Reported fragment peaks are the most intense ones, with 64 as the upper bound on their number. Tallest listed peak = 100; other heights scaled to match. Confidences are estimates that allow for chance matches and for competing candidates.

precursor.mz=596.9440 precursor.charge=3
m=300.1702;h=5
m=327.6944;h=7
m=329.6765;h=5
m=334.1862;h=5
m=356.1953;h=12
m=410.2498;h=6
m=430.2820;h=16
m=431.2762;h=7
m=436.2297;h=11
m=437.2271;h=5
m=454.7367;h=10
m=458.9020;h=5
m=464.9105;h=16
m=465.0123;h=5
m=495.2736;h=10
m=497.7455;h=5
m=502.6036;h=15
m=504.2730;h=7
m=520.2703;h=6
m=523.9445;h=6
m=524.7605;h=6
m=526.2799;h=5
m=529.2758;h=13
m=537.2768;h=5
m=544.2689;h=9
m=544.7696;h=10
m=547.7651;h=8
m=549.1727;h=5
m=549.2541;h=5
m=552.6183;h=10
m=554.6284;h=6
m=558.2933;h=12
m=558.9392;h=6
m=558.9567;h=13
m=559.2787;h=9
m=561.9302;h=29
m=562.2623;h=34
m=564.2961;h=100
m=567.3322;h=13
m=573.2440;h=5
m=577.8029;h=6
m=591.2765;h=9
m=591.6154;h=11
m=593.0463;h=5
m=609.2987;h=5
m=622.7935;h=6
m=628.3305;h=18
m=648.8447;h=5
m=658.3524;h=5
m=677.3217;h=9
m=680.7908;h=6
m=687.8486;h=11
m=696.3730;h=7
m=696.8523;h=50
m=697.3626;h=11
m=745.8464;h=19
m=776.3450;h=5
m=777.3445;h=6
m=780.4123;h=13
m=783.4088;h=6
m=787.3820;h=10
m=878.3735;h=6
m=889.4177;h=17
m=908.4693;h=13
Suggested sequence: NAIHTFVQS(ph)GSHLAAR (0.50); NAIHTFVQSGS(ph)HLAAR (0.40)
Organism: Homo sapiens
Identified fragments, taking the likeliest candidate: 300.1702 -> y3-17, 356.1953 -> y7^2, 430.2820 -> y4, 436.2297 -> b4, 454.7367 -> y9-98^2, 504.2730 -> y10-98^2, 537.2768 -> b5, 558.9392 -> y15^3, 559.2787 -> y15^3 iso1, 564.2961 -> prec-98^3, 567.3322 -> y5, 577.8029 -> y11-98^2, 591.2765 -> prec-17^3, 591.6154 -> prec-17^3 iso1, 628.3305 -> y12-98^2, 677.3217 -> y12^2, 687.8486 -> b13-98^2, 696.8523 -> y13-98^2, 745.8464 -> y13^2, 780.4123 -> y8-98, 783.4088 -> b7, 878.3735 -> y8, 908.4693 -> y9-98

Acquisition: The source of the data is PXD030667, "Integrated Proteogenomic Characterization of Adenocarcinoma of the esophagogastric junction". Organism(s): Homo sapiens. Enzyme used for proteolysis: trypsin. For these measurements the instrument was autoflex.